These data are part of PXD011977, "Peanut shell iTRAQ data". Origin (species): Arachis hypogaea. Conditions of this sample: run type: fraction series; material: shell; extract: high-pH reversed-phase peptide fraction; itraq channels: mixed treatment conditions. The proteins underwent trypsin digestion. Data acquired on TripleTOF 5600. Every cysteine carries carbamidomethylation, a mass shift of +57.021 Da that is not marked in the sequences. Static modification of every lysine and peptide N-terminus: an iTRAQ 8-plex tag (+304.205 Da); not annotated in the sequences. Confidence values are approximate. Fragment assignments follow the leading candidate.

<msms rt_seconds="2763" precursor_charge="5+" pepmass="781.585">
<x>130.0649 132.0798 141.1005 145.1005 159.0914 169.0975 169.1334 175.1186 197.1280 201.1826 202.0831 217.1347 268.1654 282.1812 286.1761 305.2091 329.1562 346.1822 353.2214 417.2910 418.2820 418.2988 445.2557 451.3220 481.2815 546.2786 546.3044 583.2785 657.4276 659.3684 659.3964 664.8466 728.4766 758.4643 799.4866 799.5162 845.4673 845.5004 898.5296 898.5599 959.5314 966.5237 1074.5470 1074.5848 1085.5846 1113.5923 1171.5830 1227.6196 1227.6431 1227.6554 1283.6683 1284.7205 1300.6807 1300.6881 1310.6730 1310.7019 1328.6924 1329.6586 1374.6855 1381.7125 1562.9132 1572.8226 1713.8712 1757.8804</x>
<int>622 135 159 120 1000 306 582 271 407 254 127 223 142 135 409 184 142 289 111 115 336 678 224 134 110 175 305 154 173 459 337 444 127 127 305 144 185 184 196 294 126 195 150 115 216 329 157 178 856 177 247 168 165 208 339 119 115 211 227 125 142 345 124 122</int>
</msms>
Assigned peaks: 175.1186 -> y1; 346.1822 -> y3; 445.2557 -> y4; 546.3044 -> y5; 659.3964 -> y6; 758.4643 -> y7; 845.5004 -> y8; 959.5314 -> y9; 1074.5470 -> y10; 1374.6855 -> y12; 966.5237 -> b6; 1113.5923 -> b7; 1227.6431 -> b8; 1328.6924 -> b9; 664.8466 -> b9^2+; 1572.8226 -> b11; 329.1562 -> y3-NH3; 1171.5830 -> y11-NH3; 1329.6586 -> y24-H2O^2+; 1310.6730 -> b9-H2O; 159.0914 -> immonium W
Proposed sequence: YRPSSAFNTPFWTTNSGNPVWNN(+0.98)NSVLTVGNR at M+1
Confidence: possible, 45%
Other candidates: YRPSSAFNTPFWTTN(+0.98)SGNPVWNN(+0.98)NSVLTVGNR, unlikely, 20%; YRPSSAFNTPFWTTNSGN(+0.98)PVWNN(+0.98)NSVLTVGNR, unlikely, 15%